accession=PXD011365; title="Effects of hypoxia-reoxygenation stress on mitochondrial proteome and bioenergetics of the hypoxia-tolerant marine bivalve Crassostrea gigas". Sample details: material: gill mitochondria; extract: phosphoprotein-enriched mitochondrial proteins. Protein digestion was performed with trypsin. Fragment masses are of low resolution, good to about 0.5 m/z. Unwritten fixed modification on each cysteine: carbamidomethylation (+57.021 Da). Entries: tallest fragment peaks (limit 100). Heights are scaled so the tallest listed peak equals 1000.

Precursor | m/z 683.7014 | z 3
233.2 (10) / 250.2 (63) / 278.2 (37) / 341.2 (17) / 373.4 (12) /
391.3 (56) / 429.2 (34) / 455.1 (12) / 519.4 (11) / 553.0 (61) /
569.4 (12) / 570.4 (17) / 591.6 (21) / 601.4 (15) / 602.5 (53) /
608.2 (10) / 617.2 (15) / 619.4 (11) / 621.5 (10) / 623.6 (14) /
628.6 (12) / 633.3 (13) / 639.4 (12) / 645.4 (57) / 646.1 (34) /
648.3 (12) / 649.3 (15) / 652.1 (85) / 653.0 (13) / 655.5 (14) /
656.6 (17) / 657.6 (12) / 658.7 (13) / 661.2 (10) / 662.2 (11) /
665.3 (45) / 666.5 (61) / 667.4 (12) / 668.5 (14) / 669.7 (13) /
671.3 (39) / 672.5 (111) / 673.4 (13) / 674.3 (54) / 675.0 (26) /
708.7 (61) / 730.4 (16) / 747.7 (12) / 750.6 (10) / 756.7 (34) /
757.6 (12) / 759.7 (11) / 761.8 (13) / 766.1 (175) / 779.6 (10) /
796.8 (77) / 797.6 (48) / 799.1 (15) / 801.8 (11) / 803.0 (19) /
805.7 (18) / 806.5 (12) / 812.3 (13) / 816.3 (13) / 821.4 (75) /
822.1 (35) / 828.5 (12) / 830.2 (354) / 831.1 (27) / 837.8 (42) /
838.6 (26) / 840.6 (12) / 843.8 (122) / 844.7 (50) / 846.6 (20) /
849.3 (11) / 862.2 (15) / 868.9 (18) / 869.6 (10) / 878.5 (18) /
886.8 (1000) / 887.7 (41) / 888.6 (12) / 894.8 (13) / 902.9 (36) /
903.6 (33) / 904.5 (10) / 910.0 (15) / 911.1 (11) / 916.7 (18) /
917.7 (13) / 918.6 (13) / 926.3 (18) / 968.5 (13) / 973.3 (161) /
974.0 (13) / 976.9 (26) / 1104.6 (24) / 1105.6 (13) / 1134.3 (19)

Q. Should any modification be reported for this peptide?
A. None.

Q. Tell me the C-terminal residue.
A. That is lysine (K).

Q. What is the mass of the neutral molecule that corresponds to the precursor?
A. Applying (m/z − 1.00728) × 3 yields 2048.082 Da.

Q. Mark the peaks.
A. 886.8 y15++, 830.2 y14++, 766.1 y13++, 652.1 y11++, 250.2 a2, 553.0 y9++, 708.7 y12++, 391.3 b3, 602.5 y10++, 278.2 b2, 1104.6 y9, 1105.6 y9 iso1

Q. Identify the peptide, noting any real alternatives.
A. NYLQDLVVPVLDEKFEK (secure)

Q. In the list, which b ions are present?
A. b2 and b3.

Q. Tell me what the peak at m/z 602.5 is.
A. The annotation at m/z 602.5 is y10++, which stands for the last 10 residues (VPVLDEKFEK), charge 2+.

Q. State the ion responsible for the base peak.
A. The peak at m/z 886.8 belongs to y15++, i.e. the last 15 residues (LQDLVVPVLDEKFEK), charge 2+.